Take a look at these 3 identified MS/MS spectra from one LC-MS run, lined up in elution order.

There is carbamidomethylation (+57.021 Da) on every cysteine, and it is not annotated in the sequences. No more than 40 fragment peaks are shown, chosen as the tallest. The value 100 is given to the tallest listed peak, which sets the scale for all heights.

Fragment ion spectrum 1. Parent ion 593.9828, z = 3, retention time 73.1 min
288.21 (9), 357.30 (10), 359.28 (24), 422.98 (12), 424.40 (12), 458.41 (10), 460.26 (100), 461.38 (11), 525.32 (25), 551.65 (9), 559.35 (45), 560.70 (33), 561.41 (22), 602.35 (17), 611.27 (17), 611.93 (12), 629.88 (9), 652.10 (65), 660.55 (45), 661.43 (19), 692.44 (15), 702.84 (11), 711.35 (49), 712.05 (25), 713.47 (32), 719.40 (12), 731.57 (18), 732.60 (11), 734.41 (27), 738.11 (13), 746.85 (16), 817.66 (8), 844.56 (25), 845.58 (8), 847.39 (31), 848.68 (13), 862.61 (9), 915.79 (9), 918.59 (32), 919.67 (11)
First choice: KYSPEEIAMATVTALR
ID confidence: 99%
Next best: -
Chemical formula: C78H130N20O25S; Bonds covered: 9 of 15; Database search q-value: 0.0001; Stretches of unproven order: K1-E6, L15-R16
What each peak is:
- 460.26: y4
- 652.10: b12-H2O++
- 711.35: b13++
- 559.35: y5
- 660.55: y6
- 560.70: b10++
- 918.59: b8
- 847.39: b7
- 734.41: b6
- 525.32: b9++
- 359.28: y3
- 661.43: y6 isotope
- 731.57: y7
- 611.27: b11++
- 602.35: b11-H2O++
- 746.85: b14++
- 738.11: b14-H2O++
- 424.40: b7++
- 461.38: y4 isotope
- 732.60: y7 isotope
- 919.67: b8 isotope
- 458.41: y9-H2O++ or b4-H2O
- 288.21: y2
- 862.61: y8

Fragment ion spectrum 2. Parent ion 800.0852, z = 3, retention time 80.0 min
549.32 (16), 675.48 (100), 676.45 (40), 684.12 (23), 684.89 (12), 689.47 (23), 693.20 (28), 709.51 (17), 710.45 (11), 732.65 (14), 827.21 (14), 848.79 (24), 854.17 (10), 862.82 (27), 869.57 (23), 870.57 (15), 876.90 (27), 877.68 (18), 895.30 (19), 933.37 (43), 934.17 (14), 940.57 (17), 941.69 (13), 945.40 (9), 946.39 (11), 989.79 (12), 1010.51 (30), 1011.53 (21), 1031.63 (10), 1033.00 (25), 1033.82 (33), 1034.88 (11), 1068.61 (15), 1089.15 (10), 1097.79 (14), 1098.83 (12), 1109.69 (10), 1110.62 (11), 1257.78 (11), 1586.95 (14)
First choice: GFESLIVREWLQAGHPFQQR
ID confidence: 99%
Next best: -
Chemical formula: C110H164N32O29; Bonds covered: 12 of 19; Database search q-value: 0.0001; Stretches of unproven order: G1-F2, R8-E9, W10-L11, P16-R20
What each peak is:
- 675.48: y5
- 933.37: y15++
- 676.45: y5 isotope
- 862.82: b15++
- 876.90: y14++
- 1033.00: y17++
- 689.47: y17+++
- 869.57: y7
- 940.57: y8
- 870.57: y7 isotope
- 1068.61: y9
- 1586.95: b14
- 827.21: y13++
- 1097.79: y18++
- 941.69: y8 isotope
- 989.79: y16++
- 1031.63: b9

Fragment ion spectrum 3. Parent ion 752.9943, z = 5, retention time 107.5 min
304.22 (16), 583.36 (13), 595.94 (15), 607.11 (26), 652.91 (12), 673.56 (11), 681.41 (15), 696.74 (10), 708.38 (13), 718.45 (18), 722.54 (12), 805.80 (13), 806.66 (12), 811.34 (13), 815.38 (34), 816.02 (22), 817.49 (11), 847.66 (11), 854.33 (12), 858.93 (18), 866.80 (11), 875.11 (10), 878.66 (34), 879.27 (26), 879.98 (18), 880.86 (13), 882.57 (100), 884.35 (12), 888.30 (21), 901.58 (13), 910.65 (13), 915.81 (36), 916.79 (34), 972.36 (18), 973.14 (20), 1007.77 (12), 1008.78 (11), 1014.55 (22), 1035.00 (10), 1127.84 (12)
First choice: HVFGESDELIGQKVAHALAEGLGVIACIGEKLDER
ID confidence: 90%
Next best: -
Chemical formula: C164H266N46O53S; Bonds covered: 9 of 34; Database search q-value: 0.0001; From protein: Triosephosphate isomerase (TPI1, P00940); Stretches of unproven order: H1-L9, I10-Q12, K13-H16, G21-I25, A26-D33, E34-R35
What each peak is:
- 915.81: y17++
- 815.38: y15++
- 1014.55: b9
- 972.36: y18++
- 879.98: y16++
- 304.22: y2
- 595.94: y10++
- 1007.77: y19++
- 817.49: y23+++

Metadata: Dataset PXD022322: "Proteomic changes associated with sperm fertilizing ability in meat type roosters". Biological source: Gallus gallus. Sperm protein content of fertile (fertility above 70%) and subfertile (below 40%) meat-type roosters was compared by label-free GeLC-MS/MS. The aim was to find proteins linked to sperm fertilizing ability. Conditions of this sample: material: spermatozoa. Protease: trypsin. Measured on LTQ Orbitrap Velos. Fragment m/z values are accurate only to about 0.5.